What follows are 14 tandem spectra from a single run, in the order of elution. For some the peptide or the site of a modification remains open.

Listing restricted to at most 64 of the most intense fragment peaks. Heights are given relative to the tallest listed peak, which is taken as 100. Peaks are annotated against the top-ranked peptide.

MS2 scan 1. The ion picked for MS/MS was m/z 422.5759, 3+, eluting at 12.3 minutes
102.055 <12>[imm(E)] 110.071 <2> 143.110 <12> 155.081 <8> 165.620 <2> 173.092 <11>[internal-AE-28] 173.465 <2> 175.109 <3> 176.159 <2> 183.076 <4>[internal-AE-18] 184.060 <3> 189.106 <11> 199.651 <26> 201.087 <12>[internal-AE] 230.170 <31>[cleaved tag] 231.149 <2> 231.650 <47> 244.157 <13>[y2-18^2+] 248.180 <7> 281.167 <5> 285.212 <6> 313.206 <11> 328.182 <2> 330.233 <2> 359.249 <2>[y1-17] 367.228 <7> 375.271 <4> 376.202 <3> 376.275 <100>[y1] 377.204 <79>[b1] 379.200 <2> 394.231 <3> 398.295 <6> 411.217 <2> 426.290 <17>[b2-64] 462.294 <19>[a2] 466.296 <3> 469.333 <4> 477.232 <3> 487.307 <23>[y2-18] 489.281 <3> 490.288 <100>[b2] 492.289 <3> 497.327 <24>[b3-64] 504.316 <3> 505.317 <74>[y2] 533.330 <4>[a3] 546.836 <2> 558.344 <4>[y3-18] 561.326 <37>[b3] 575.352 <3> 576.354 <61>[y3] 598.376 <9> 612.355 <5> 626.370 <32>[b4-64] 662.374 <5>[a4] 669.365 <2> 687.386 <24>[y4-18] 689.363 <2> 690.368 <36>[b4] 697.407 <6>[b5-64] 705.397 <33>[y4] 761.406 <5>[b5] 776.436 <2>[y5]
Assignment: [TMT6plex]-M[Oxidation]IAEAEK[TMT6plex] [99%]
Calculated mass: 1264.7103 Da
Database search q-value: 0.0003
Observed mass: 1264.706 Da

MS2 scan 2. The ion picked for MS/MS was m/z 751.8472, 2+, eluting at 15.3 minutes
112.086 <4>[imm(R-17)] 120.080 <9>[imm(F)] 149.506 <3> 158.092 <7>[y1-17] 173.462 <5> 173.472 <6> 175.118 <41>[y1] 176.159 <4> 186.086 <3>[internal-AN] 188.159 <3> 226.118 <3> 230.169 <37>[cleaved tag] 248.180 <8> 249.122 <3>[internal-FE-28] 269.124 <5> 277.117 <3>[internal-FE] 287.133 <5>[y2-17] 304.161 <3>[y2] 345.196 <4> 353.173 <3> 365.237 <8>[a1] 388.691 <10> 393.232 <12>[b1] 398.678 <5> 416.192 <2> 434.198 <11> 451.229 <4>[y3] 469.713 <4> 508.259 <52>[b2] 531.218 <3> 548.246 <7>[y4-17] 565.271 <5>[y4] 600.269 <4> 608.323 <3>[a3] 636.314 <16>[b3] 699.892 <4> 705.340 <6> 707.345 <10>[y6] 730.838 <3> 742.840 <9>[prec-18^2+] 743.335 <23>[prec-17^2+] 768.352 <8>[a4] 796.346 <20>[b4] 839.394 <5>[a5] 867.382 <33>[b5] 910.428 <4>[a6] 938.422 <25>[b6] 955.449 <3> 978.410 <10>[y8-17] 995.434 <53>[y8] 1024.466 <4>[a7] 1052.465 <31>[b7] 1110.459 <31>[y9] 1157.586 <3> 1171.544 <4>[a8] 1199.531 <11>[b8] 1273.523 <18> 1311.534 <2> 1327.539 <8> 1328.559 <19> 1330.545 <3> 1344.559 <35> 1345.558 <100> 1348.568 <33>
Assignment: [TMT6plex]-YDQC[Carbamidomethyl]AANFER [99%]
Calculated mass: 1501.6823 Da
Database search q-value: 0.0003
Source protein: Glutathione S-transferase-like protein (CTHT_0020140, G0S391)
Observed mass: 1501.680 Da

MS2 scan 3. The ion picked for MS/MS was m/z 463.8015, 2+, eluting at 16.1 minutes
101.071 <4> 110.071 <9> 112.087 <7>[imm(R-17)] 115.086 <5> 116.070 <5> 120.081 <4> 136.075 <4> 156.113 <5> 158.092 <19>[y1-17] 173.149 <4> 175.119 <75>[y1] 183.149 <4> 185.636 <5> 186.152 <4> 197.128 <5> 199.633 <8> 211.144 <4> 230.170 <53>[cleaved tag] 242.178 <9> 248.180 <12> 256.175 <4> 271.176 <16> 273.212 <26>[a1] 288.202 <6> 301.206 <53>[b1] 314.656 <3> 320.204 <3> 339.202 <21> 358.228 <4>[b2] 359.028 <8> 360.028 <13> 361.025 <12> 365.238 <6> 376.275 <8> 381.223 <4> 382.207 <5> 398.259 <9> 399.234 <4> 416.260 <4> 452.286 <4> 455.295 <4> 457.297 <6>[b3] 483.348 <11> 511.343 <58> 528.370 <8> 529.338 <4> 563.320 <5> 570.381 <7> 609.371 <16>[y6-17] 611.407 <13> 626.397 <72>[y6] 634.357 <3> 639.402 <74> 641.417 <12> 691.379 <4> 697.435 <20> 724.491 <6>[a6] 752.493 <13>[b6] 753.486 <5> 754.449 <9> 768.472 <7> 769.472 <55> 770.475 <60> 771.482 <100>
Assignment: [TMT6plex]-AGVVVPR [65%]
Observed mass: 925.588 Da

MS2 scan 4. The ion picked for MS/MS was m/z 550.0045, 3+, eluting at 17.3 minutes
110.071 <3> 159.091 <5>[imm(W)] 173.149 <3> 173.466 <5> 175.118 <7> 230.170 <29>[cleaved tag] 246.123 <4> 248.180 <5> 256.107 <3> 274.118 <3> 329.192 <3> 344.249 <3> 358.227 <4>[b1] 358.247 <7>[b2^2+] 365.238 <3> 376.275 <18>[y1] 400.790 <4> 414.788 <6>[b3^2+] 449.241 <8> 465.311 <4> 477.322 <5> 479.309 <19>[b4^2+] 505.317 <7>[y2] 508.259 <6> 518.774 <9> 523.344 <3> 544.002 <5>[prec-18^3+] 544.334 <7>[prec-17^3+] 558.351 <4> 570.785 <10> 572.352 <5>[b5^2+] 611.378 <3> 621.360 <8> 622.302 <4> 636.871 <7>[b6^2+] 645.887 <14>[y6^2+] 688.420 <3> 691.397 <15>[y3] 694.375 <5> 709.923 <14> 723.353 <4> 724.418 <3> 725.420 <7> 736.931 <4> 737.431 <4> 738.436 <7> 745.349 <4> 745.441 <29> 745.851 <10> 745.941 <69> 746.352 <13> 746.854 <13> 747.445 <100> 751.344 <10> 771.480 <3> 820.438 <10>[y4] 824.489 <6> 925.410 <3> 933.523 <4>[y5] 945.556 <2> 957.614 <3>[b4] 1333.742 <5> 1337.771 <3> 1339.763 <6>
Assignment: [TMT6plex]-QK[TMT6plex]IEWEK[TMT6plex] [99%]
Calculated mass: 1646.9964 Da
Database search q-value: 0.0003
Source protein: F-actin-capping protein subunit alpha (CTHT_0041430, P9WF01)
Observed mass: 1646.992 Da

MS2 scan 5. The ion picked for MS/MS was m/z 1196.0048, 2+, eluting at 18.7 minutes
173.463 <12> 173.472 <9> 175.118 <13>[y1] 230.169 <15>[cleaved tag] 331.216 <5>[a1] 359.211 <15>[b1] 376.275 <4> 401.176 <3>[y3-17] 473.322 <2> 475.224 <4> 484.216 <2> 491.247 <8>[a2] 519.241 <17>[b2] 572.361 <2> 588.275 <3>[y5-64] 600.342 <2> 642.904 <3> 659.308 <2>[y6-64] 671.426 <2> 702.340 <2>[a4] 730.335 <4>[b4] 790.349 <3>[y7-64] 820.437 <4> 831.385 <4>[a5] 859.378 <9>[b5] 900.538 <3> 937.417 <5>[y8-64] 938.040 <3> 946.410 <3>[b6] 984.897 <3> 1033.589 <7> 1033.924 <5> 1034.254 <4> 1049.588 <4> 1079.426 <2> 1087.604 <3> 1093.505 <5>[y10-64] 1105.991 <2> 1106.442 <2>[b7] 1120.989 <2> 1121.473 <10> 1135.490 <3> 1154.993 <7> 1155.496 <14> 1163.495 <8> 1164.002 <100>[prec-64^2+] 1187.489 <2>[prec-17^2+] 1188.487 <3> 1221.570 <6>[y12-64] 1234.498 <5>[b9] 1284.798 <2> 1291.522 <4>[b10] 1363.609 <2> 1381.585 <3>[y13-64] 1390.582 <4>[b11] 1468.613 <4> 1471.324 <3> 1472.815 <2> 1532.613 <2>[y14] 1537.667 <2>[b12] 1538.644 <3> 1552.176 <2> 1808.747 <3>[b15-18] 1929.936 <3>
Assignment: [TMT6plex]-EC[Carbamidomethyl]PNESC[Carbamidomethyl]GAGVFMASM[Oxidation]QDR [55%]; else [TMT6plex]-EC[Carbamidomethyl]PNESC[Carbamidomethyl]GAGVFM[Oxidation]ASMQDR [45%]
Source protein: 40S ribosomal protein S27a-like protein (CTHT_0018840, G0S2X5)
Observed mass: 2389.995 Da

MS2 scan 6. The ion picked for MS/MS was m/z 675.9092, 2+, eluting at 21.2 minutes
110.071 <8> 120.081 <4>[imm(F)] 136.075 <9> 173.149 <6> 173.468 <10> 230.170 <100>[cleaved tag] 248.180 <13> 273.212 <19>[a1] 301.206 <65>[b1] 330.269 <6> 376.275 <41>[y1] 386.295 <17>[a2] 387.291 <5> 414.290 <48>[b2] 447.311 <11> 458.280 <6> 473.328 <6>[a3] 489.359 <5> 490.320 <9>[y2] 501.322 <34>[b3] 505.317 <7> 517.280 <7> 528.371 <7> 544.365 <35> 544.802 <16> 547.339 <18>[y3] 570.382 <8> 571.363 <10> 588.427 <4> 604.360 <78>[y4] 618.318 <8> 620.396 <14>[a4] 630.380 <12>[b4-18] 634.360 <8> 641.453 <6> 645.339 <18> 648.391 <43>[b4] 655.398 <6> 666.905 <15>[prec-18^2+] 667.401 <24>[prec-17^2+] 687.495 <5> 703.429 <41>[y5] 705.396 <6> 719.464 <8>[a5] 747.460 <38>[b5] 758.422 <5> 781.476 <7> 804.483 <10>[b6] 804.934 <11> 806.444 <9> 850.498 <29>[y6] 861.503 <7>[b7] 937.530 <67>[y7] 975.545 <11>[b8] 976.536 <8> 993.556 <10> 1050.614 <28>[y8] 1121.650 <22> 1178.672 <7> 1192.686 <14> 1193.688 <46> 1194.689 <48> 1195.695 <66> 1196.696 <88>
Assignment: [TMT6plex]-AISFVGGNK[TMT6plex] [99%]
Calculated mass: 1349.8073 Da
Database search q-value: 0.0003
Source protein: methylmalonate-semialdehyde dehydrogenase (CoA acylating) (CTHT_0053600, G0SBH5)
Observed mass: 1349.804 Da

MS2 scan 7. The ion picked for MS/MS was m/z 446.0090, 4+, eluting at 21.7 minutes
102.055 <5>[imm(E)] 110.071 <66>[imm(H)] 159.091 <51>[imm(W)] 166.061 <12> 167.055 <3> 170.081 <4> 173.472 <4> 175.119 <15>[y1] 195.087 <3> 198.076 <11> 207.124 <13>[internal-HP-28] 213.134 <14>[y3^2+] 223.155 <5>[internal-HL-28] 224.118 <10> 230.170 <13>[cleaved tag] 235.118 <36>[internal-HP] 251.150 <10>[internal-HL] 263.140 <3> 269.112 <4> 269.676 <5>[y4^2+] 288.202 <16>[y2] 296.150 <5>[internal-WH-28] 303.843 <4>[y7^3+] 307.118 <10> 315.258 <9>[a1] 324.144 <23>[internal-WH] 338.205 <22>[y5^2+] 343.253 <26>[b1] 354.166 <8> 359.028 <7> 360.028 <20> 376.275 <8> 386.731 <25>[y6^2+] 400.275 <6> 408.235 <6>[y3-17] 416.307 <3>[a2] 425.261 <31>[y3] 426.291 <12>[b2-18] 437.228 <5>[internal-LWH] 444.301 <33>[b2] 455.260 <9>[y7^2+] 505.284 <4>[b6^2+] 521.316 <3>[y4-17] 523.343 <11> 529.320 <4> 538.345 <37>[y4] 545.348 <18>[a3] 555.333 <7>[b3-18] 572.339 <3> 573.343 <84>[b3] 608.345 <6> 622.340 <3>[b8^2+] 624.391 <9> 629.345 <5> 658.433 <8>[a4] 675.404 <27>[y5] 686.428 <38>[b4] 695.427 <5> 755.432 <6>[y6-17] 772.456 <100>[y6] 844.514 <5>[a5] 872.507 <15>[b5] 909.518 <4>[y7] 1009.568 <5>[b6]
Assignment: [TMT6plex]-LTELWHPHLHLR [99%]
Calculated mass: 1780.0099 Da
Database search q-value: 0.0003
Source protein: Uncharacterized protein (CTHT_0020530, G0S3C6)
Observed mass: 1780.007 Da

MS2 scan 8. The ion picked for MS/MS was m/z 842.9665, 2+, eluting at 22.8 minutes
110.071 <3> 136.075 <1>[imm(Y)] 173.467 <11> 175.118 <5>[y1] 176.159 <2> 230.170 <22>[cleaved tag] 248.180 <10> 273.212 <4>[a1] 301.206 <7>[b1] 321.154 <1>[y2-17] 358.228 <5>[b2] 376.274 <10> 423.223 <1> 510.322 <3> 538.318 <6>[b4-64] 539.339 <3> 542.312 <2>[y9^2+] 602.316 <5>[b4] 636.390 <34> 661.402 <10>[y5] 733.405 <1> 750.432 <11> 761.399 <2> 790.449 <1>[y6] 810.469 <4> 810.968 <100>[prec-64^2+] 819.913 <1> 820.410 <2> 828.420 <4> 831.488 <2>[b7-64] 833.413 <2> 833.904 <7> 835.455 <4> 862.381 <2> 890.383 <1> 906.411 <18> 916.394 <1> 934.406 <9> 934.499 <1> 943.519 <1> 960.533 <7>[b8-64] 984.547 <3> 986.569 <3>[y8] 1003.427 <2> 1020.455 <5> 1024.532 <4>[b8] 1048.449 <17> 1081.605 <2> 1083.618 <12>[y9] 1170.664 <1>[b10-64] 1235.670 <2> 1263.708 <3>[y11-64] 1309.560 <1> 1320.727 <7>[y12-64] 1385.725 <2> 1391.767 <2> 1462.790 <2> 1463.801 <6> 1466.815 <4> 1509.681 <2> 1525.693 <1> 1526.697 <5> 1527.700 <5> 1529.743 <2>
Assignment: [TMT6plex]-AGPM[Oxidation]PPVEPLIYR [90%]
Calculated mass: 1683.9221 Da
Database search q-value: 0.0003
Source protein: Cyanate hydratase (cyn1, G0SGF2)
Observed mass: 1683.918 Da

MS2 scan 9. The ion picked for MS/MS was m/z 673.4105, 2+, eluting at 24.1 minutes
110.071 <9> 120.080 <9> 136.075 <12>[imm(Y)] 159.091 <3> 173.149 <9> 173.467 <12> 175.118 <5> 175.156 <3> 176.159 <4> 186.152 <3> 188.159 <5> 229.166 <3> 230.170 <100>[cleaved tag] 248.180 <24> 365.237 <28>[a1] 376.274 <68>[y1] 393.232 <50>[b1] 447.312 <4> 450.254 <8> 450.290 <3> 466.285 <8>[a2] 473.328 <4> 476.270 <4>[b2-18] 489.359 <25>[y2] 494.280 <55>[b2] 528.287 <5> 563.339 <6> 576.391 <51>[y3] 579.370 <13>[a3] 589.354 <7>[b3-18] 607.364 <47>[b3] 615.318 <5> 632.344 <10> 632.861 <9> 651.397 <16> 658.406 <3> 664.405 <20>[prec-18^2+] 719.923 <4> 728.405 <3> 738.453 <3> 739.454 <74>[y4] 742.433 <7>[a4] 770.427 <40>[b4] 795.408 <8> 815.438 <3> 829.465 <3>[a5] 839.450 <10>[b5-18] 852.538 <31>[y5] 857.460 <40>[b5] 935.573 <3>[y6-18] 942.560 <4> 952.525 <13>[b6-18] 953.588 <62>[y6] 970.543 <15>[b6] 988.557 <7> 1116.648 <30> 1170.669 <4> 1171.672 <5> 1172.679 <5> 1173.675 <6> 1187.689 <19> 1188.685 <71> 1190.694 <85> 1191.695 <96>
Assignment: [TMT6plex]-YTIYSIK[TMT6plex] [99%]
Calculated mass: 1344.8059 Da
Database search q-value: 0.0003
Source protein: leucine--tRNA ligase (CTHT_0015400, G0S1Z5)
Observed mass: 1344.806 Da

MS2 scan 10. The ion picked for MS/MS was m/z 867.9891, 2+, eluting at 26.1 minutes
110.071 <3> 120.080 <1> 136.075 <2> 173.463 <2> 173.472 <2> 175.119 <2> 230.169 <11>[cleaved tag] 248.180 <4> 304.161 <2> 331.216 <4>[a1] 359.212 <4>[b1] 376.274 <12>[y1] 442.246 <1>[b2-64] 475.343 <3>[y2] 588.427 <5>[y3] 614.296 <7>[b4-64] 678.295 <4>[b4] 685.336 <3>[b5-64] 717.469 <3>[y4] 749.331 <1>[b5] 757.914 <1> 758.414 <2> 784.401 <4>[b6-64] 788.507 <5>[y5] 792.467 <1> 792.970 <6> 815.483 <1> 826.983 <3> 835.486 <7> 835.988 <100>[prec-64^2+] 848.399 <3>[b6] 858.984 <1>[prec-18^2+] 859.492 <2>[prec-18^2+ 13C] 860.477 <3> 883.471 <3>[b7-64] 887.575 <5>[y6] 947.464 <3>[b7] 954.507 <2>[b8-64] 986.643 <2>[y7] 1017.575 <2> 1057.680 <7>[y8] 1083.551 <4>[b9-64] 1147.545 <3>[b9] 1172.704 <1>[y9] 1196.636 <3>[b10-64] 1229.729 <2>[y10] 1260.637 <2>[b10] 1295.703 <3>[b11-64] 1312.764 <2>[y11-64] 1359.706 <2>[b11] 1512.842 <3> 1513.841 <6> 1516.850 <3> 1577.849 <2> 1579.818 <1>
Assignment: [TMT6plex]-EM[Oxidation]GDAVVAELVK[TMT6plex] [99%]
Calculated mass: 1733.9639 Da
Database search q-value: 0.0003
Source protein: 3-isopropylmalate dehydrogenase (CTHT_0023800, G0S522)
Observed mass: 1733.964 Da

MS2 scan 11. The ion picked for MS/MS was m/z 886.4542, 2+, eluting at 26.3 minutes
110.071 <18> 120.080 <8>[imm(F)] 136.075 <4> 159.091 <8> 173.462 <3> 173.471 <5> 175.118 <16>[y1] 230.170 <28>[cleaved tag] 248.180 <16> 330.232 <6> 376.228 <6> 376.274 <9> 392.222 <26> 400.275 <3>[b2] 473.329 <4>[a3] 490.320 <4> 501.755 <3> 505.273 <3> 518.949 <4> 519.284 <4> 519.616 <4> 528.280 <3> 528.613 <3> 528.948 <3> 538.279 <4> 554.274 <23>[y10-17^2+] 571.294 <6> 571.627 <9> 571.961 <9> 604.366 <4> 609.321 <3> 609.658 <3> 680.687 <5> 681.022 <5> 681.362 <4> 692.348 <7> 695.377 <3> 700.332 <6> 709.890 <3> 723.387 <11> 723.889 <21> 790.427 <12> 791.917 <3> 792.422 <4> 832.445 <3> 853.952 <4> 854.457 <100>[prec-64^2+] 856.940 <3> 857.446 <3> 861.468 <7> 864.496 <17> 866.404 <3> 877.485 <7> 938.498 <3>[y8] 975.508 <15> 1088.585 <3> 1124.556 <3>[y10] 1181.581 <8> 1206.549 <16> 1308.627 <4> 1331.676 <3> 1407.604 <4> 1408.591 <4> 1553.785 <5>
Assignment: [TMT6plex]-GLTM[Oxidation]GESLFLSTDR [90%]
Calculated mass: 1770.9025 Da
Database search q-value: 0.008
Source protein: Ribosomal protein S8-like protein (CTHT_0055170, G0SBX8)
Observed mass: 1770.894 Da

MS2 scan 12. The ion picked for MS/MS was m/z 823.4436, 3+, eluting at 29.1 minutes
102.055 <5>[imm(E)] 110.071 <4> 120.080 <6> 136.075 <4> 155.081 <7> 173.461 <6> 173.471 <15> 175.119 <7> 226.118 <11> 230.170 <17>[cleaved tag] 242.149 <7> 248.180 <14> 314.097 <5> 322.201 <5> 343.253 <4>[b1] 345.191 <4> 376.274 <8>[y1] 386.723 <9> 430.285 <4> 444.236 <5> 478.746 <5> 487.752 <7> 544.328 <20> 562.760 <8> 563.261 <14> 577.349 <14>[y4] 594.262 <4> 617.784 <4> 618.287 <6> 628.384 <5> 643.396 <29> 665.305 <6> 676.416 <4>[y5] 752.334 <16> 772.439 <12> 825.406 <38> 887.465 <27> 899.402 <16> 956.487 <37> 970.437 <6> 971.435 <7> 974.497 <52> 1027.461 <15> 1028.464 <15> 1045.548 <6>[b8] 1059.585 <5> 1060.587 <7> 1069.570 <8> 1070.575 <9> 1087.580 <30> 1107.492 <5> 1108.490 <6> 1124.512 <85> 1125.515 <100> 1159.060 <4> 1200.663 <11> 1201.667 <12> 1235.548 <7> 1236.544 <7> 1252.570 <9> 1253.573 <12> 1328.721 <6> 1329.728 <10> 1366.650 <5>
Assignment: [TMT6plex]-IAVMGSEQLASVM[Oxidation]ETVGSGK[TMT6plex] [85%]
Calculated mass: 2467.3068 Da
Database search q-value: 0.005
Source protein: methylcrotonoyl-CoA carboxylase (CTHT_0013320, G0S1E6)
Observed mass: 2467.309 Da

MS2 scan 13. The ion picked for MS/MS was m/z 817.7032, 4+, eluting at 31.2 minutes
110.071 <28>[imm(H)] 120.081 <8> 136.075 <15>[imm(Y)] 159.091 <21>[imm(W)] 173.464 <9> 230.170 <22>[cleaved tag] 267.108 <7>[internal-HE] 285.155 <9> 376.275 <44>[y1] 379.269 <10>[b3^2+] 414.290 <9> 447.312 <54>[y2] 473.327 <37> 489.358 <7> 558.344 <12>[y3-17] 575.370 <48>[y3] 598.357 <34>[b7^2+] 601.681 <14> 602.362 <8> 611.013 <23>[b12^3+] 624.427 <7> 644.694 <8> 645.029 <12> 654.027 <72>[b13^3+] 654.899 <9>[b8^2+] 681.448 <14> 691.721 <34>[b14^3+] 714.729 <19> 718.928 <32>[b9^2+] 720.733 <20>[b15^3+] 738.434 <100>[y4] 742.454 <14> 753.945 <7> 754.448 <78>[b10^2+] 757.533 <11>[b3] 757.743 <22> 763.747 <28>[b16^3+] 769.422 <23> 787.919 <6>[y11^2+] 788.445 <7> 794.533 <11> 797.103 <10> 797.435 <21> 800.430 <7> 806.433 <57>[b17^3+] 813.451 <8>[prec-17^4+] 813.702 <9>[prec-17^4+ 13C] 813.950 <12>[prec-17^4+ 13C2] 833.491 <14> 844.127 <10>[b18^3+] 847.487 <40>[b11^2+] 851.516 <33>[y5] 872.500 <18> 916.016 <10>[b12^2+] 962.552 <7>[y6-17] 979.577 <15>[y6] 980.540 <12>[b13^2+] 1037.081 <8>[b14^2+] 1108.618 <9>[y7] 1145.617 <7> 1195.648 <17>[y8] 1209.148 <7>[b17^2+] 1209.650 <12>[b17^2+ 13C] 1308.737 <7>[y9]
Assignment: [TMT6plex]-GLK[TMT6plex]PPEDLQAWHELSEQIYQAK[TMT6plex] [99%]
Calculated mass: 3266.7908 Da
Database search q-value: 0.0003
Source protein: Putative ubiquitin fusion degradation protein (CTHT_0001560, G0RZ35)
Observed mass: 3266.784 Da

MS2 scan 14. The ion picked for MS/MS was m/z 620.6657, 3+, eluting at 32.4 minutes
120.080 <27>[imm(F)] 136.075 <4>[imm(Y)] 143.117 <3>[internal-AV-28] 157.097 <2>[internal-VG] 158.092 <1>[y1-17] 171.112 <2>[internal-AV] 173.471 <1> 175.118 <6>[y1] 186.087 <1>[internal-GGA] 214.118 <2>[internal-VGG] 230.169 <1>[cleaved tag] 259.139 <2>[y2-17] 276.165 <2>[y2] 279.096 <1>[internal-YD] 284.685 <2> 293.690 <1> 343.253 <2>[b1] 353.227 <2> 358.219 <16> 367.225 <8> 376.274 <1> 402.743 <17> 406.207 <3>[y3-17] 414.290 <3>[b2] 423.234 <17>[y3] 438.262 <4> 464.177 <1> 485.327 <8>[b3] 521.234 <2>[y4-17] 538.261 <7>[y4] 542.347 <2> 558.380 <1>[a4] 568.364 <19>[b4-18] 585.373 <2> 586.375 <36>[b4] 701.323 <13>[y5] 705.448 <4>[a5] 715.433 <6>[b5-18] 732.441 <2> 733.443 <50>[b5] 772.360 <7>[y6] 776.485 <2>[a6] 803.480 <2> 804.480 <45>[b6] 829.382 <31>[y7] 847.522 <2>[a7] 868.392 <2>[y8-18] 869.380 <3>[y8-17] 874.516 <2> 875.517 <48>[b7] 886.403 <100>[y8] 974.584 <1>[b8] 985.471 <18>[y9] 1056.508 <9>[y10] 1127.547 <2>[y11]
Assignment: [TMT6plex]-LAATFAAVGGAYDFTR [99%]
Calculated mass: 1858.9780 Da
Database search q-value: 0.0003
Source protein: NADH-ubiquinone oxidoreductase-like protein (CTHT_0016630, G0S2B3)
Observed mass: 1858.975 Da

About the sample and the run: The sample material stems from Thermochaetoides thermophila. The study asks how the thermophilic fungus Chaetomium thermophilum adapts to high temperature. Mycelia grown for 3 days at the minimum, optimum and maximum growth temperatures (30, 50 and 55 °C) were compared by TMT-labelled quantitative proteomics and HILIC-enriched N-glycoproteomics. Conditions of this sample: strain: CGMCC 3.17990; material: mycelium; medium: CCM medium; time: 3 days growth; temperature: 30, 50 and 55 °C mixed in one TMT set; fraction: 8. Digestion of the proteins employed trypsin. Acquired on Q Exactive Plus with HCD.